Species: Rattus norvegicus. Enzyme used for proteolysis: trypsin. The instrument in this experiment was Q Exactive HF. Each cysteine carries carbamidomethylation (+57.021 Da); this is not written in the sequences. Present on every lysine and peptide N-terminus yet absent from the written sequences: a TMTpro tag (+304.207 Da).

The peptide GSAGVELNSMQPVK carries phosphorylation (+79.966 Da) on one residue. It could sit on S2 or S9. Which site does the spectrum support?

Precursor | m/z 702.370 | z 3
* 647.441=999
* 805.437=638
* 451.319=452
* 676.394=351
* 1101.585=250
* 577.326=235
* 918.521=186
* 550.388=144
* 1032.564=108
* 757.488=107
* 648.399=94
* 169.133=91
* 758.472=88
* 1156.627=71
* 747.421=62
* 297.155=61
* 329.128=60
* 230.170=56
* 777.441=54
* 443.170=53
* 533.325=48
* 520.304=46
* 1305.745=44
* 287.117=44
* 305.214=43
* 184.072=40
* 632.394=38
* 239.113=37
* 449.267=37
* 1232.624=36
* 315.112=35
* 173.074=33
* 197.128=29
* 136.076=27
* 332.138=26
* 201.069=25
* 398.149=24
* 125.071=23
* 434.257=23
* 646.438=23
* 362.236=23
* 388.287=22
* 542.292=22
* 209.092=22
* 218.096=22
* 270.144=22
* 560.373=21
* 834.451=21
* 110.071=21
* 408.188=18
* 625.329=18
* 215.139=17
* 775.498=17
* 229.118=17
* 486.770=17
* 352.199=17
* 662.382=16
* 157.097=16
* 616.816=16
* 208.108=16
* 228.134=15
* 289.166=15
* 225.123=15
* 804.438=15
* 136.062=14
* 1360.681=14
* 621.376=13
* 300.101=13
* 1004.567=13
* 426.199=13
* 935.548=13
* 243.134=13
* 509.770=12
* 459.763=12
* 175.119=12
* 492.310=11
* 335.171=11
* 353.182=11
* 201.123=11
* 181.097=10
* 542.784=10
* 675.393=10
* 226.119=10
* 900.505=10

Position of the modification: S9. Written out: GSAGVELNS(ph)MQPVK. Compatible with b_4 at 577.326, b_5 at 676.394 and b_6 at 805.437: S9. Not compatible: S2.

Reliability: confident, 99%
Interpreted peaks: 451.319 y_1, 550.388 y_2, 647.441 y_3, 775.498 y_4, 362.236 b_1, 449.267 b_2, 520.304 b_3, 577.326 b_4, 676.394 b_5, 805.437 b_6, 918.521 b_7, 1032.564 b_8, 757.488 y_4-H2O, 758.472 y_4-NH3, 900.505 b_7-H2O, 1101.585 b_9-H3PO4, 1232.624 b_10-H3PO4, 1360.681 b_11-H3PO4, 492.310 a_3, 648.399 a_5, 777.441 a_6, 1004.567 a_8, 157.097 internal GV, 169.133 internal PV-CO, 197.128 internal PV, 201.123 internal VE-CO, 215.139 internal EL-CO, 225.123 internal EL-H2O, 226.119 internal QP, 228.134 internal LN, 229.118 internal VE, 243.134 internal EL, 305.214 intact tag